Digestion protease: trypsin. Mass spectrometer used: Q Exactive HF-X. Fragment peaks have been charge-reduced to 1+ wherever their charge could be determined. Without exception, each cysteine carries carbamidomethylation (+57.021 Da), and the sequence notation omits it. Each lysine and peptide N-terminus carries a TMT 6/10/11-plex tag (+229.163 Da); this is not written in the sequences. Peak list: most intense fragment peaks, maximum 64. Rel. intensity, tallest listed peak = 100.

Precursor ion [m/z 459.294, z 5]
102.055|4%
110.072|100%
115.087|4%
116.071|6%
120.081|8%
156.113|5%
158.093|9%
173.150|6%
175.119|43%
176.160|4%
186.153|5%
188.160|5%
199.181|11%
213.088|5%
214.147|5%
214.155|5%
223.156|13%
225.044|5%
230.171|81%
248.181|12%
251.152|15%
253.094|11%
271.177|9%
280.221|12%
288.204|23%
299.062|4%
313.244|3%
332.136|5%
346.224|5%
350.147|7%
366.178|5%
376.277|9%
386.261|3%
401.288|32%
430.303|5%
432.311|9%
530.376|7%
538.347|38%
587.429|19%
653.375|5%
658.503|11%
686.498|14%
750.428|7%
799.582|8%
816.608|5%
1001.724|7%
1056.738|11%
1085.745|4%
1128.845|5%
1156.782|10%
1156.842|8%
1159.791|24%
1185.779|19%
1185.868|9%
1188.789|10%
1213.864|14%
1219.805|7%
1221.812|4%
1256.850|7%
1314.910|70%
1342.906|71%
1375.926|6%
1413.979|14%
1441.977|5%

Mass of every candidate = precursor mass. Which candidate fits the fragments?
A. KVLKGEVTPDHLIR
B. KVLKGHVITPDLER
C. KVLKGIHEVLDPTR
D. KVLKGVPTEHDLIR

A fits best. How many b and y ions match? 13 for A, 6 for B, 6 for C and 9 for D.

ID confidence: 0.99
Assignments:
102.055 → imm. E
110.072 → imm. H
158.093 → y1-NH3
175.119 → y1
213.088 → int(PD)
223.156 → int(HL-CO)
230.171 → cleaved tag
251.152 → int(HL)
253.094 → int(DH)
271.177 → y2-NH3
288.204 → y2
350.147 → int(PDH)
366.178 → int(DHL)
401.288 → y3
538.347 → y4
587.429 → b1
653.375 → y5
658.503 → a2
686.498 → b2
750.428 → y6
799.582 → b3
1128.845 → a4
1156.842 → b4
1185.868 → a5
1213.864 → b5
1314.910 → a6
1342.906 → b6
1413.979 → a7
1441.977 → b7